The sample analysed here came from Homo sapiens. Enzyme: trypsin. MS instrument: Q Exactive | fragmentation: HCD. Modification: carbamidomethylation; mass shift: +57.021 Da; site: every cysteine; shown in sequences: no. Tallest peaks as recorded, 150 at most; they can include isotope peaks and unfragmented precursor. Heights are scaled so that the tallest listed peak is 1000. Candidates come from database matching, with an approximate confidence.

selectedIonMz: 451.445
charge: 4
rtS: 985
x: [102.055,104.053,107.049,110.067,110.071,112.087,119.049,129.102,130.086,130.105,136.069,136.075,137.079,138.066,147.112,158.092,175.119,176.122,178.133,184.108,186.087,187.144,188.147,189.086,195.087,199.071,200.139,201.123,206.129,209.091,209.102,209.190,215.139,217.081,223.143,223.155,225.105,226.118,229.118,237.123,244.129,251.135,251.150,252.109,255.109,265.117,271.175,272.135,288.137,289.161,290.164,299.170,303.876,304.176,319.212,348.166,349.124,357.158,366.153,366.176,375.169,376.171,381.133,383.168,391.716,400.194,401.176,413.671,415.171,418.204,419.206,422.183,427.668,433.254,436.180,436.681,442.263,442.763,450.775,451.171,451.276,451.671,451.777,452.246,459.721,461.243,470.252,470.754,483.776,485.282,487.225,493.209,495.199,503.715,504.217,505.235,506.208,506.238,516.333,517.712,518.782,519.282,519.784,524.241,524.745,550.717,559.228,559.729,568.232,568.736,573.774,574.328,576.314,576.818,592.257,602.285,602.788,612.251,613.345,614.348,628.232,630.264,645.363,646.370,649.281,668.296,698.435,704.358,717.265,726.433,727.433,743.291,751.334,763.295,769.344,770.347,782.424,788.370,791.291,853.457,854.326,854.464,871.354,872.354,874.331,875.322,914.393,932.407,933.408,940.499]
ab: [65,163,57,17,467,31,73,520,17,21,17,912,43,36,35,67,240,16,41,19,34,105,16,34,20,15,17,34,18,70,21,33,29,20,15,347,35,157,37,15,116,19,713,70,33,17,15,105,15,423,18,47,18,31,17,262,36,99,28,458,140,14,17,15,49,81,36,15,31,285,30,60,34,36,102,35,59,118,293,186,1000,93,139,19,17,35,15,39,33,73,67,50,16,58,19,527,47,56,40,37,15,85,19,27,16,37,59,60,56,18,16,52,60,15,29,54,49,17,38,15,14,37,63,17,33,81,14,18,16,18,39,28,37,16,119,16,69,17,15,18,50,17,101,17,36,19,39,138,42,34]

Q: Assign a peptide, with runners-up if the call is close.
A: {"DKMMNGGHYTYSENR": 0.98}

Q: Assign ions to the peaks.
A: imm(E) (102.055); imm(M) (104.053); imm(H) (110.071); imm(R-NH3) (112.087); imm(Y) (136.075); imm(Y) iso1 (137.079); y1-NH3+ (158.092); y1+ (175.119); y1+ iso1 (176.122); int(SE-CO) (189.086); int(GH) (195.087); int(SE-H2O) (199.071); int(SE) (217.081); b2-H2O+ (226.118); int(YT-CO) (237.123); b2+ (244.129); int(GGH) (252.109); int(YT) (265.117); y2-NH3+ (272.135); y2+ (289.161); y2+ iso1 (290.164); y8+++ (357.158); int(NGGH) (366.153); b3+ (375.169); b3+ iso1 (376.171); y3-H2O+ (400.194); y3-NH3+ (401.176); int(GGHY) (415.171); y3+ (418.204); y3+ iso1 (419.206); b8-NH3++ (427.668); b8++ (436.180); b8++ iso1 (436.681); y4-H2O+ (487.225); y4+ (505.235); b4+ (506.208); y4+ iso1 (506.238); b9++ (517.712); b10-H2O++ (559.228); b10-H2O++ iso1 (559.729); b10++ (568.232); b10++ iso1 (568.736); y10++ (592.257); y11++ (649.281); y5+ (668.296); b7-NH3+ (717.265); y6-H2O+ (751.334); y6+ (769.344); y6+ iso1 (770.347); b8-NH3+ (854.326); b8+ (871.354); b8+ iso1 (872.354); y7-H2O+ (914.393); y7+ (932.407); y7+ iso1 (933.408)

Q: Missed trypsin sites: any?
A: Missed after K2; count 1.

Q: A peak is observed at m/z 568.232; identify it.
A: For m/z 568.232, the assignment is b10++: the first 10 residues (DKMMNGGHYT), charge 2+.

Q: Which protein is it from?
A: Parkinson disease protein 7 (PARK7, Q99497), residues 131 to 145.

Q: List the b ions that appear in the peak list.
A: b2, b3, b4, b8, b9 and b10.